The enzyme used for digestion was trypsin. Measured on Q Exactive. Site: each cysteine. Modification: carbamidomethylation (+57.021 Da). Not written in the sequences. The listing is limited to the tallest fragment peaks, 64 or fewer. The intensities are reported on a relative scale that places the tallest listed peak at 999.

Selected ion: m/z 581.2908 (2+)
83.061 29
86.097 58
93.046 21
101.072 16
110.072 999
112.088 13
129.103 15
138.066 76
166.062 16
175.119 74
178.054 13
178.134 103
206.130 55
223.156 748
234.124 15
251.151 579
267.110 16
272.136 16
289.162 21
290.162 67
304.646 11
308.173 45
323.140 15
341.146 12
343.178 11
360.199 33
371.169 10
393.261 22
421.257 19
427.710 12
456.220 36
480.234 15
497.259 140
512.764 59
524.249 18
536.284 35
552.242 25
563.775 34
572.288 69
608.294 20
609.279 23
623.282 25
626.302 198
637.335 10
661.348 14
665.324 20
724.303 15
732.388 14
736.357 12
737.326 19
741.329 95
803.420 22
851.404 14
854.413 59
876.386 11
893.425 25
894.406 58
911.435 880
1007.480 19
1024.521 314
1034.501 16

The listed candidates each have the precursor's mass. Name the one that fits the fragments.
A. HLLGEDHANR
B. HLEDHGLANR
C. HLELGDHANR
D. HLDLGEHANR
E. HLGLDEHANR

Option E. Looking at matched b and y ions, we get 13 for A, 8 for B, 10 for C, 12 for D and 18 for E.

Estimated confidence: 99%
Fragment assignments:
y1 +R	175.119
y2 +N	289.162
y3 +A	360.199
y4 +H	497.259
y5 +E	626.302
y6 +D	741.329
y6^2+	371.169
y7 +L	854.413
y7^2+	427.710
y8 +G	911.435
y8^2+	456.220
y9 +L	1024.521
y9^2+	512.764
b2 +HL	251.151
b3 +G	308.173
b4 +L	421.257
b5 +D	536.284
b6 +E	665.324
y2-17	272.136
y4-17	480.234
y5-18	608.294
y5-17	609.279
y5-18^2+	304.646
y6-17	724.303
y8-18	893.425
y8-17	894.406
b3-18	290.162
a2	223.156
a4	393.261
a6	637.335
parent-18^2+	572.288
internal-EH	267.110
imm. L/I	86.097
imm. H	110.072
imm. R-17	112.088